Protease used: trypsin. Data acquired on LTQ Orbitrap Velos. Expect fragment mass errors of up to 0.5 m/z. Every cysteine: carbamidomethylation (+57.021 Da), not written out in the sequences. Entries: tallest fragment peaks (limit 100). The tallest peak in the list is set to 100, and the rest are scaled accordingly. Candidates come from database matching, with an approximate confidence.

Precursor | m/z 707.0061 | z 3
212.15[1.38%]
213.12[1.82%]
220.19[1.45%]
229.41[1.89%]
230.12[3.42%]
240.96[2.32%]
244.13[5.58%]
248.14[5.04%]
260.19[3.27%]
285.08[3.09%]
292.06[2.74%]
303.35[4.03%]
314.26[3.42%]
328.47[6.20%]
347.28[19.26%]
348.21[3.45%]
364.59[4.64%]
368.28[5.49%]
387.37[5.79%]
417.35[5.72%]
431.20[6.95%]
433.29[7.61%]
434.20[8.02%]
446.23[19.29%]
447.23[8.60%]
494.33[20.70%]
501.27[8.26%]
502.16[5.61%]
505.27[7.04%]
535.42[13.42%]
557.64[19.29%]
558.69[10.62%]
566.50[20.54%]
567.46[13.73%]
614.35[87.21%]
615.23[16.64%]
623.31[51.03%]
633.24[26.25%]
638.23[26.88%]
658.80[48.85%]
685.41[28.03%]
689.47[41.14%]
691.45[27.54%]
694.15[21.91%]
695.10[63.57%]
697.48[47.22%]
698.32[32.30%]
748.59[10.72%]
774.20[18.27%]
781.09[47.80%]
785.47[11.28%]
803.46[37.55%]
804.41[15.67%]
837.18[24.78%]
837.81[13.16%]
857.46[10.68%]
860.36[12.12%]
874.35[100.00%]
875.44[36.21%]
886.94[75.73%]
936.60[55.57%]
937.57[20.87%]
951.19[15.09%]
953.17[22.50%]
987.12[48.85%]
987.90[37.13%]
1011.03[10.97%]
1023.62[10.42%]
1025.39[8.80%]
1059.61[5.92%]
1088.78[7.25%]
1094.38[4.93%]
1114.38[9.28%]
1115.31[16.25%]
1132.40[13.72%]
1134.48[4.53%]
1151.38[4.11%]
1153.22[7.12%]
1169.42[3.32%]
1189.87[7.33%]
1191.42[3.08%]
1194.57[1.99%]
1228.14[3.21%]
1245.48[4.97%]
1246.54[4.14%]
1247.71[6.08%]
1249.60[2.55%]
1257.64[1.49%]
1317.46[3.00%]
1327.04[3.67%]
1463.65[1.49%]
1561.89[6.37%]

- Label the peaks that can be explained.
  [(248.14, "y2"), (347.28, "y3"), (446.23, "y4"), (803.46, "y7"), (874.35, "y8"), (494.33, "y9++"), (260.19, "b3"), (774.20, "b7"), (1132.40, "b10"), (566.50, "b10++"), (1245.48, "b11"), (623.31, "b11++"), (658.80, "b12++"), (781.09, "b14++"), (837.18, "b15++"), (886.94, "b16++"), (936.60, "b17++"), (987.12, "b18++"), (230.12, "y2-H2O"), (785.47, "y7-H2O"), (1114.38, "b10-H2O"), (557.64, "b10-H2O++"), (614.35, "b11-H2O++"), (804.41, "y7 iso1"), (875.44, "y8 iso1"), (1246.54, "b11 iso1")]

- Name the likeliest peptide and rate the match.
  SGDEEQQEQTIAEDLVVTK (confident, 99%)

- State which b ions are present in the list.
  b3, b7, b10, b11, b12, b14, b15, b16, b17 and b18.